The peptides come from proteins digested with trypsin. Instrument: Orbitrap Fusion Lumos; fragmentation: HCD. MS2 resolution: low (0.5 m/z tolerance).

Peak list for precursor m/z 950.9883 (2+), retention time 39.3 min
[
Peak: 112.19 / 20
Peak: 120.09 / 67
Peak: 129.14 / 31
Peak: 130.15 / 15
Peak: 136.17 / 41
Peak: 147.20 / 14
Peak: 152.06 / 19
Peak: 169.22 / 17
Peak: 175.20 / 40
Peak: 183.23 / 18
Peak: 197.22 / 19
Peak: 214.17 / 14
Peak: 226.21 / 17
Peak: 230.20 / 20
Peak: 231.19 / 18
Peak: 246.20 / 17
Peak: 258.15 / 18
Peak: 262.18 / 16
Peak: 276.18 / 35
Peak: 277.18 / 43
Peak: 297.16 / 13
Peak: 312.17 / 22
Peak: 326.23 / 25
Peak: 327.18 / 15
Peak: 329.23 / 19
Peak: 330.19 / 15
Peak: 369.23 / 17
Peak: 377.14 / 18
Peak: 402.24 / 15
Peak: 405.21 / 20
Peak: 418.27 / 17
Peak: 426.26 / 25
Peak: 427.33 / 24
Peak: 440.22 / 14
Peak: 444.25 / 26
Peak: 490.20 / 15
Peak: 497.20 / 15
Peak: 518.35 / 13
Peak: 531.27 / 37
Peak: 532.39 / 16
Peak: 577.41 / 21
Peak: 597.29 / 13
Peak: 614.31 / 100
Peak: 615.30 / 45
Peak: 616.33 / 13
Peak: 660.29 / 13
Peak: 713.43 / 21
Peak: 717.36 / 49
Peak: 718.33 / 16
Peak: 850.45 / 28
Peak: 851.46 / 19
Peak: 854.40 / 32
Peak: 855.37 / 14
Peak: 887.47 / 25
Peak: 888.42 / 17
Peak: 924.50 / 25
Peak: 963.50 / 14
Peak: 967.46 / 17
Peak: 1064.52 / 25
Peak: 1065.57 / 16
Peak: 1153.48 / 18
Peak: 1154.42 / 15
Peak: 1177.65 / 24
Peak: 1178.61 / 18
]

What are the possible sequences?
NM[Oxidation]M[Oxidation]TTILTIHVPSTPGR (99%)

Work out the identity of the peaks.
614.31: y6
615.30: y6 13C
175.20: y1
850.45: y8
1064.52: y10
1177.65: y11
312.17: y3-NH3
713.43: y7
851.46: y8 13C
329.23: y3
1178.61: y11 13C
262.18: b2
1065.57: y10 13C
214.17: y2-H2O
963.50: y9
597.29: y6-NH3

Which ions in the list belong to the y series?
y1, y3, y6, y7, y8, y9, y10 and y11.

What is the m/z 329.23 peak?
The signal at m/z 329.23 corresponds to y3, namely the last 3 residues (PGR), charge 1+.

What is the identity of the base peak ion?
Ion: y6. m/z: 614.31. Corresponds to the last 6 residues (PSTPGR), charge 1+.

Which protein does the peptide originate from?
Deaminated glutathione amidase (ybeM, P58054), residues 75 to 91.